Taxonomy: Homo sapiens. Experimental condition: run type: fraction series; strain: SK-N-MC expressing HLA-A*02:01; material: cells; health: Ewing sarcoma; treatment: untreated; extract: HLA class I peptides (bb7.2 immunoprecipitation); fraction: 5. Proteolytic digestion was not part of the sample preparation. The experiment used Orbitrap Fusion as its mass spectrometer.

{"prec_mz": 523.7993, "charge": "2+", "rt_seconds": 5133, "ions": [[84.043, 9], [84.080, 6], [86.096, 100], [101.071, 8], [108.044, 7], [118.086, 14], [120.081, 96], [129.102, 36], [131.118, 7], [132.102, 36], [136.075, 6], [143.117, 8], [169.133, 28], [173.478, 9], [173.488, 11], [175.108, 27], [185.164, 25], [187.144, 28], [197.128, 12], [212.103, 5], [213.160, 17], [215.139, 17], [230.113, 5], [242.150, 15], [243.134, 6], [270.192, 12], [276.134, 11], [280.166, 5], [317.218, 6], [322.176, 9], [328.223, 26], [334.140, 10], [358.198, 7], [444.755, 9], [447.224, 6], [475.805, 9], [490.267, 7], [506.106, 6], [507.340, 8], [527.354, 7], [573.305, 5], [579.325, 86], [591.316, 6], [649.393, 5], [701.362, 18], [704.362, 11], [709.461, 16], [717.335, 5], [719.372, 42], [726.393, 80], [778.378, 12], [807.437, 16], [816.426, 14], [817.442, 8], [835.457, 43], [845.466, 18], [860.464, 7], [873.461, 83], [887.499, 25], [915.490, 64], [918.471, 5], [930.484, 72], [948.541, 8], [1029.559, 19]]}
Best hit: TLFQTQPVI (high)
Molecular formula: C49H79N11O14
Bond coverage: 6 of 8
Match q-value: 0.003
Protein's organism: Bos taurus
Observed mass: 1045.584 Da
Residues the ladder does not order: T1-L2, F3-Q4
Explained peaks: 132.10 y1, 328.22 y3, 215.14 b2, 490.27 b4, 591.32 b5, 719.37 b6, 816.43 b7, 915.49 b8, 213.16 y2-H2O, 197.13 b2-H2O, 573.31 b5-H2O, 701.36 b6-H2O, 187.14 a2, 887.50 a8, 86.10 immonium L/I, 101.07 immonium Q, 120.08 immonium F
Further peaks fit a co-eluting peptide: RLPPDFFGV [z=2] - 118.09 y1, 175.11 y2, 270.19 b2, 322.18 y3, 579.33 b5, 726.39 b6, 778.38 y7, 873.46 b7, 930.48 b8